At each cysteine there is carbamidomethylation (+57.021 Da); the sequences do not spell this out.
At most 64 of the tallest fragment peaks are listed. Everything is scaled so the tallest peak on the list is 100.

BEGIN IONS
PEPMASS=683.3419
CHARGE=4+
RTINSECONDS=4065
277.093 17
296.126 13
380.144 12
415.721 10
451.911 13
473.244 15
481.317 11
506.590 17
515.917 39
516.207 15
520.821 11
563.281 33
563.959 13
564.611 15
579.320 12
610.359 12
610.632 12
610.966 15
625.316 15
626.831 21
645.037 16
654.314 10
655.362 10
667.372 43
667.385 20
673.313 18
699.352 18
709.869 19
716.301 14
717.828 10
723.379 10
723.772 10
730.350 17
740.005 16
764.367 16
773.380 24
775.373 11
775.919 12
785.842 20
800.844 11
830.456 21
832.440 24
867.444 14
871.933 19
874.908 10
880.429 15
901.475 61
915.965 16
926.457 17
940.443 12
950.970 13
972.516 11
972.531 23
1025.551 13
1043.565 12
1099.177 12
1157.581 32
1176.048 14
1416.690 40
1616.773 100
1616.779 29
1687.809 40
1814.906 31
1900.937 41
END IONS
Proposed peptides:
#1 SIHPHPTVSEAIM[+15.9949]EAAAAAYGEVIHI | fairly high, 85%
Mods: oxidation on M13 | Chemical formula: C121H188N32O38S | Calculated mass: 2729.3483 Da | Precursor mass error: -3.6 ppm | Intensity explained: 45% | Organism: Chryseobacterium nematophagum | Measured neutral mass: 2729.338 Da
Marked peaks: {"y7^2+": 415.721, "y4": 481.317, "b14^3+": 515.917, "b16^3+": 563.281, "y5": 610.359, "b18^3+": 610.632, "b18^3+ iso1": 610.966, "y6": 667.372, "b14-18^2+": 764.367, "b14^2+": 773.380, "y7": 830.456, "y8": 901.475, "b19^2+": 950.970, "y9": 972.516, "y10-18": 1025.551, "y10": 1043.565, "b13": 1416.690, "b15": 1616.773, "b16": 1687.809, "b19": 1900.937}

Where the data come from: Material from Chryseobacterium nematophagum was analysed. Enzyme used for proteolysis: trypsin. The measurements were made on timsTOF HT.